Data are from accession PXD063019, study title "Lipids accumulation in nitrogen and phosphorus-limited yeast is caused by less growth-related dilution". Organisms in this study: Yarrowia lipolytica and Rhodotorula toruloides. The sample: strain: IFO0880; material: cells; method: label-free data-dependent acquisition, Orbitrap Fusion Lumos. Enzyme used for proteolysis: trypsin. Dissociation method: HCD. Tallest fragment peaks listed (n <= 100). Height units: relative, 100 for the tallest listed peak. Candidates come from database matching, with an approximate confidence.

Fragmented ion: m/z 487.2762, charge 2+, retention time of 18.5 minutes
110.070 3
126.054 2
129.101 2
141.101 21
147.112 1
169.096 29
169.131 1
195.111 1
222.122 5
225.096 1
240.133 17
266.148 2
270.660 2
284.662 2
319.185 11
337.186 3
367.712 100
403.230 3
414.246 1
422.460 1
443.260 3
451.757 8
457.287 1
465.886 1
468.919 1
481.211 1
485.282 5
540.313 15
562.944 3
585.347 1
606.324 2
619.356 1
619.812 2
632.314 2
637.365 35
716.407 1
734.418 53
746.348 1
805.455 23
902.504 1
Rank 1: APAPPPPQAK
Assignment confidence: secure, 99%
Runners-up: none
Modified residues: none
Chemical formula: C45H72N12O12
Monoisotopic mass: 972.5393 Da
Error: -1.5 ppm
Matched intensity: 90%
Bond coverage: 7 of 9
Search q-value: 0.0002
Protein: BY PROTMAP: gi|342320658|gb|EGU12597.1| Ribosomal processing [Rhodotorula glutinis ATCC 204091] (FGENESH: predicted gene_1.172, A0A0K3CB04)
Location: 253-262
Taxon: Rhodotorula toruloides
Order taken from the database: P7-A9
Labelled peaks: 147.11 y1, 443.26 y4, 540.31 y5, 270.66 y5^2, 637.37 y6, 319.19 y6^2, 734.42 y7, 367.71 y7^2, 805.46 y8, 403.23 y8^2, 902.50 y9, 451.76 y9^2, 169.10 b2, 240.13 b3, 337.19 b4, 129.10 y1-H2O, 222.12 b3-H2O, 141.10 a2, 195.11 int PP, 266.15 int PAP